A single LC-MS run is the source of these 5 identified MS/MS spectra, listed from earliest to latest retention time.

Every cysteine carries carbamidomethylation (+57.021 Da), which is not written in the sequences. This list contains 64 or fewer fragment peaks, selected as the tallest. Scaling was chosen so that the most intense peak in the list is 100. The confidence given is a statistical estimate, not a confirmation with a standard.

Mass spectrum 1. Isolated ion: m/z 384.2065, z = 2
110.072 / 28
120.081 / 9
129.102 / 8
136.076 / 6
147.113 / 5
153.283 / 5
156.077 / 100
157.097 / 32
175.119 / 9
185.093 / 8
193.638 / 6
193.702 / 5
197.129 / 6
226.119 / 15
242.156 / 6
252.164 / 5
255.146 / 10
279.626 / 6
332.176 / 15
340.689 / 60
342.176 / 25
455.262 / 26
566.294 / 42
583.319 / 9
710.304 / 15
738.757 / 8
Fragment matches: 156.077: y1 +H, 255.146: y2 +V, 342.176: y3 +S, 455.262: y4 +L, 583.319: y5 +Q, 340.689: y6++ +P, 185.093: b2 +SP, 566.294: y5-NH3, 332.176: y6-NH3++, 157.097: a2, 226.119: int(PQ), 110.072: Imm-H
Leading candidate: SPQLSVH
How sure: firm, 99%
Calculated mass: 766.3974 Da; Bonds covered: 6 of 6

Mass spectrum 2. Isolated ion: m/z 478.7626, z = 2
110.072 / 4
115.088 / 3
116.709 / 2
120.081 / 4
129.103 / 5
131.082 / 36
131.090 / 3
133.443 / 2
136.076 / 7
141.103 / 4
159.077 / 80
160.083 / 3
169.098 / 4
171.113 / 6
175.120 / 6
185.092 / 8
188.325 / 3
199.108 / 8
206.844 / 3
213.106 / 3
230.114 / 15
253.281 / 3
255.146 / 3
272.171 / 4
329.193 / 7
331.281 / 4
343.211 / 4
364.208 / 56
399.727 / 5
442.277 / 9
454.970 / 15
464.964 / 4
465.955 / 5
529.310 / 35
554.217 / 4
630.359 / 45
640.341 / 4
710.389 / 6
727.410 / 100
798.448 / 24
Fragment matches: 175.120: y1 +R, 272.171: y2 +P, 329.193: y3 +G, 442.277: y4 +L, 529.310: y5 +S, 630.359: y6 +T, 727.410: y7 +P, 364.208: y7++, 798.448: y8 +A, 399.727: y8++, 159.077: b2 +SA, 230.114: b3 +A, 255.146: y2-NH3, 710.389: y7-NH3, 131.082: a2, 141.103: int(AP-CO), 169.098: int(AP), 171.113: int(LG), 199.108: int(PT)
Leading candidate: SAAPTSLGPR
How sure: firm, 99%
Calculated mass: 955.5087 Da; Bonds covered: 8 of 9

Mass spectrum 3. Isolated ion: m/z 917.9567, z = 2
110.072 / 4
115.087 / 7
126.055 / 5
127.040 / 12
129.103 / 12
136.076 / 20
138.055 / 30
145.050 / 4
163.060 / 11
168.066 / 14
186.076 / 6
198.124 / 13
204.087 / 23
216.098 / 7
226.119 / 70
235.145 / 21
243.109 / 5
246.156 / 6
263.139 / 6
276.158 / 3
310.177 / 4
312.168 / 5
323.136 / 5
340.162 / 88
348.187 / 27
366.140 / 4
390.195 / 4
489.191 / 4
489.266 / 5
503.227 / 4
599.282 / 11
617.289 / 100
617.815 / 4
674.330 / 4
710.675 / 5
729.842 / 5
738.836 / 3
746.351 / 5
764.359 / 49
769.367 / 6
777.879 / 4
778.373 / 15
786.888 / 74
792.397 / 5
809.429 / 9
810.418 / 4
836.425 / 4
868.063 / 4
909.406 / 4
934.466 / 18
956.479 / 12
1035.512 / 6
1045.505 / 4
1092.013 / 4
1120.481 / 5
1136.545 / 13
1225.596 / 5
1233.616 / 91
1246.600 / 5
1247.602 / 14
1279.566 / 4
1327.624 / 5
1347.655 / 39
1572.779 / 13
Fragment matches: 348.187: y4, 617.289: y7 +PGD, 764.359: y8 +F, 934.466: y10 +GI, 1035.512: y11 +T, 1233.616: y13 +PT, 1347.655: y14 +N, 674.330: y14++, 1572.779: y16 +PQ, 786.888: y16++, 836.425: y17++ +V, 263.139: b2 +YV, 129.103: y1-H2O, 599.282: y7-H2O, 746.351: y8-H2O, 729.842: y15-NH3++, 777.879: y16-H2O++, 778.373: y16-NH3++, 235.145: a2, 198.124: int(PQ-CO), 226.119: int(PQ), 243.109: int(QN), 340.162: int(PQN), 136.076: Imm-Y
Leading candidate: YVPQNPTTGIFPGDGSGK
How sure: firm, 99%
Calculated mass: 1833.8897 Da; Bonds covered: 9 of 17

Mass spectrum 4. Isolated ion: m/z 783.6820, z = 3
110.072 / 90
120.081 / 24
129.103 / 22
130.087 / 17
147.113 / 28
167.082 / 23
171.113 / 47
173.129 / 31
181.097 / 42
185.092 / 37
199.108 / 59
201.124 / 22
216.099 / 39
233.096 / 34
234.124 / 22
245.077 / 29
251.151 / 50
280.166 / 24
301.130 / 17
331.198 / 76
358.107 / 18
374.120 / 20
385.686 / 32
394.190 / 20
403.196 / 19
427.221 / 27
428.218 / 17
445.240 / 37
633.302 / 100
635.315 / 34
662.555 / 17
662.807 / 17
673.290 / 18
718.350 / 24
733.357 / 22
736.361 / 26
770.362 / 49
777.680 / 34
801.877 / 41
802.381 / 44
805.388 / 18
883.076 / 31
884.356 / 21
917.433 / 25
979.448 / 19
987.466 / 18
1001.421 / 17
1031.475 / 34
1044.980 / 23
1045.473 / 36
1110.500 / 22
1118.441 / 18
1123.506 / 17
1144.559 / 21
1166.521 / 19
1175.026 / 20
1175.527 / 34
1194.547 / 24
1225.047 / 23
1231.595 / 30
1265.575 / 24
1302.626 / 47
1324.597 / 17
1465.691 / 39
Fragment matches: 147.113: y1 +K, 331.198: y3 +PS, 445.240: y4 +N, 633.302: y6 +GM, 770.362: y7 +H, 385.686: y7++, 917.433: y8 +F, 1031.475: y9 +N, 1144.559: y10 +L, 1231.595: y11 +S, 1302.626: y12 +A, 1465.691: y13 +Y, 733.357: y13++, 801.877: y14++ +H, 987.466: y17++ +EEL, 1044.980: y18++ +D, 1110.500: y19++ +M, 884.356: b7, 1118.441: b9 +YA, 129.103: y1-H2O, 130.087: y1-NH3, 428.218: y4-NH3, 358.107: b3-H2O, 1001.421: b17-NH3++, 233.096: a2, 777.680: precursor-H2O+++, 1175.026: precursor++, 167.082: int(PS-H2O), 173.129: int(SL-CO), 185.092: int(PS), 201.124: int(SL), 245.077: int(DE), 251.151: int(LH), 301.130: int(HY), 374.120: int(DEE), 110.072: Imm-H, 120.081: Imm-F, 802.381: y14++ isotope, 1175.527: precursor++ isotope
Leading candidate: EMDEELHYASLNFHGMNPSK
How sure: firm, 99%
Calculated mass: 2348.0202 Da; Bonds covered: 15 of 19

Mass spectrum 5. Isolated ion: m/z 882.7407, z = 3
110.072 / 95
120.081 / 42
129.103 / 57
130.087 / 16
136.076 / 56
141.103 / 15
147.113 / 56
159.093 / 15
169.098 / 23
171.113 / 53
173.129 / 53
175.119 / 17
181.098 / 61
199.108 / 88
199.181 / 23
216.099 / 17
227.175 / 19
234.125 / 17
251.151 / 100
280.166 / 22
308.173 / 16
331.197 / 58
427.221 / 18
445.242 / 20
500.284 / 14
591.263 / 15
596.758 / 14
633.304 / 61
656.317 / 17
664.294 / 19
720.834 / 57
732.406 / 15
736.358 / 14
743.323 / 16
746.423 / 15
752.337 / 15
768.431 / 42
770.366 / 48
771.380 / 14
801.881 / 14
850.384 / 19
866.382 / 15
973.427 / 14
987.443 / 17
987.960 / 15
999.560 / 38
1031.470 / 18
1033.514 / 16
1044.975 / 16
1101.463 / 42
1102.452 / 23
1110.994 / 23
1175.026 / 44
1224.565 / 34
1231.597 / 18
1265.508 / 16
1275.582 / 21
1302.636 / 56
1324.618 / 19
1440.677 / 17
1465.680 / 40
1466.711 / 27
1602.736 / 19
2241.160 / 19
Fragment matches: 147.113: y1 +K, 331.197: y3 +PS, 445.242: y4 +N, 633.304: y6 +GM, 770.366: y7 +H, 1031.470: y9 +NF, 1231.597: y11 +SL, 1302.636: y12 +A, 1465.680: y13 +Y, 1602.736: y14 +H, 801.881: y14++, 987.443: y17++ +EEL, 1044.975: y18++ +D, 1175.026: y20++ +EM, 1224.565: y21++ +V, 850.384: y22+++ +T, 199.108: b2 +PT, 427.221: b4 +VE, 591.263: b10++, 1101.463: b19++, 129.103: y1-H2O, 130.087: y1-NH3, 752.337: y7-H2O, 181.098: b2-H2O, 280.166: b3-H2O, 171.113: a2, 251.151: int(LH), 110.072: Imm-H, 120.081: Imm-F, 136.076: Imm-Y
Leading candidate: PTVEMDEELHYASLNFHGMNPSK
How sure: firm, 99%
Calculated mass: 2645.1890 Da; Bonds covered: 16 of 22

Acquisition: Origin (species): Homo sapiens. Peptide fragmentation: HCD.